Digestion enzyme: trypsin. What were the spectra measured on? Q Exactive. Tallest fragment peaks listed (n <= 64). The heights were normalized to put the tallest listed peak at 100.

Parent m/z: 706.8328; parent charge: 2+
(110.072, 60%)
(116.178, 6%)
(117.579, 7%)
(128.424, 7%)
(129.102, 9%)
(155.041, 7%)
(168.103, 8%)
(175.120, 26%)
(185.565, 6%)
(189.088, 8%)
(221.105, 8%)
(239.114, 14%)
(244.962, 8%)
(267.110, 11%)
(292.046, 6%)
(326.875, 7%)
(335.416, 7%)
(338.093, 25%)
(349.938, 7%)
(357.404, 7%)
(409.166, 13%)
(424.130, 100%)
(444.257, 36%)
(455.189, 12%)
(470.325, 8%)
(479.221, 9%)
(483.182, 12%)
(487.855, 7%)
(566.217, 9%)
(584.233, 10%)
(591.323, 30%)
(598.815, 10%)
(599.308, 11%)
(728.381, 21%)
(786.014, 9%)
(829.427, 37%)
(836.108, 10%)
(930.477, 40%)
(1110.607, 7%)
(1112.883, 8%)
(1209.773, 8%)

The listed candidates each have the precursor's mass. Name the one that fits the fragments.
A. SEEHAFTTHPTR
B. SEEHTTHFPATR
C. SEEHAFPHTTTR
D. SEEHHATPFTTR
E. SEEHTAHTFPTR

Result: B, SEEHTTHFPATR.

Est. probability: 0.99
Ion assignments:
| m/z | ion |
|---|---|
| 110.07 | imm(H) |
| 175.12 | y_1 |
| 189.09 | a_2 |
| 239.11 | HT internal |
| 267.11 | EH internal |
| 444.26 | y_4 |
| 455.19 | a_4 |
| 483.18 | b_4 |
| 566.22 | b_5-H2O |
| 584.23 | b_5 |
| 591.32 | y_5 |
| 728.38 | y_6 |
| 829.43 | y_7 |
| 930.48 | y_8 |